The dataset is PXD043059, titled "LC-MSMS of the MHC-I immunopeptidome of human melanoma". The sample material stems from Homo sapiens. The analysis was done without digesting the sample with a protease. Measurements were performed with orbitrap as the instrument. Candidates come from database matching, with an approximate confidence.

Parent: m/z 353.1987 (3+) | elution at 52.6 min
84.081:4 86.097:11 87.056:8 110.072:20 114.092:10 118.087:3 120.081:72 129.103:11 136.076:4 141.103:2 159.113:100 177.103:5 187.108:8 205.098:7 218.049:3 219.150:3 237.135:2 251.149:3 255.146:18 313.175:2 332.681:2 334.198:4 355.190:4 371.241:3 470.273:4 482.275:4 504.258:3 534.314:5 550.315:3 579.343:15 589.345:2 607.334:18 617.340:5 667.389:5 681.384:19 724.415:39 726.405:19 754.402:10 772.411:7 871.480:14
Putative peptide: SVFGGKNIHV, probability 99%
Precursor error: +2.5 ppm
Bonds covered: 6 of 9
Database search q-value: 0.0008
Protein match: Amyloid protein-binding protein 2 (APPBP2, Q92624)
Species: Homo sapiens
Observed mass: 1056.574 Da
Stretches of unproven order: S1-V2, G5-K6, N7-I8
Peaks accounted for: 84.081 [imm(K-NH3)], 86.097 [imm(L/I)], 87.056 [imm(N)], 110.072 [imm(H)], 118.087 [y1], 120.081 [imm(F)], 159.113 [a2], 177.103 [internal FG-CO], 187.108 [b2], 205.098 [internal FG], 237.135 [y2-H2O], 251.149 [internal IH], 255.146 [y2], 334.198 [y6++], 482.275 [y4], 667.389 [y6], 724.415 [y7], 871.480 [y8]